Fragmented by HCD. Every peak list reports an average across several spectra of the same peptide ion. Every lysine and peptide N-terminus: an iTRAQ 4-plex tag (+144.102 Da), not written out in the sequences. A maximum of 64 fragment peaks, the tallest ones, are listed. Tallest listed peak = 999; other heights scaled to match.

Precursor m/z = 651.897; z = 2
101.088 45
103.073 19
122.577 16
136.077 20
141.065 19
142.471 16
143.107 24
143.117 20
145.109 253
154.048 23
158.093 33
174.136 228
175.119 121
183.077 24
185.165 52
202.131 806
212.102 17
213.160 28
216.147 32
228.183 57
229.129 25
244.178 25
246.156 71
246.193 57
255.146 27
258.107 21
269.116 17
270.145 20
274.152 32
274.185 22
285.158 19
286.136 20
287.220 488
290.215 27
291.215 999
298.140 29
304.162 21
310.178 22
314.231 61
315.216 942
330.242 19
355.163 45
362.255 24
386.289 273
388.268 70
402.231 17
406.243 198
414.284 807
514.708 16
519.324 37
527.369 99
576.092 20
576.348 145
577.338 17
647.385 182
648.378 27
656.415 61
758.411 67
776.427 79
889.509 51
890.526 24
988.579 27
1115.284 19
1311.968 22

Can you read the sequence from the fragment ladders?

The precursor at m/z 651.897, charge 2+, has a neutral mass of 1301.779 Da.

y ions, from the C-terminus, starting at water plus a proton (19.018):
y1 291.215: +272.197 = K(+144.10)
y2 406.243: +115.028 = D
y3 519.324: +113.081 = L/I
y4 576.348: +57.024 = G
y5 647.385: +71.037 = A
y6 776.427: +129.042 = E
y7 889.509: +113.082 = L/I
y8 988.579: +99.070 = V
From the final y ion to the full peptide (MH+): 314.21 = a mass that would fit A + V, or G + L/I, after taking off the terminal +144.10

The b-ion series, read from the N-terminus, with a start of 1.007 (one proton):
b1 202.131: +201.124 = G with the terminal +144.10
b2 315.216: +113.085 = L/I
b3 414.284: +99.068 = V
b4 527.369: +113.085 = L/I
b5 656.415: +129.046 = E

Matched peptide: GIVIEAGLDK. Calculated mass: 1301.780 Da. The ladders do not distinguish L from I.

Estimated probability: 99%
Fragment annotation: y1 (291.215), y2 (406.243), y3 (519.324), y4 (576.348), y5 (647.385), y6 (776.427), y7 (889.509), y8 (988.579), b1 (202.131), b2 (315.216), b3 (414.284), b4 (527.369), b5 (656.415), y1-NH3 (274.185), y6-H2O (758.411), a1 (174.136), a2 (287.220), a3 (386.289), internal IV-CO (185.165), internal IV (213.160), internal EAG (258.107), internal GLD (286.136), tag ion (145.109), y5 isotope (648.378), y7 isotope (890.526)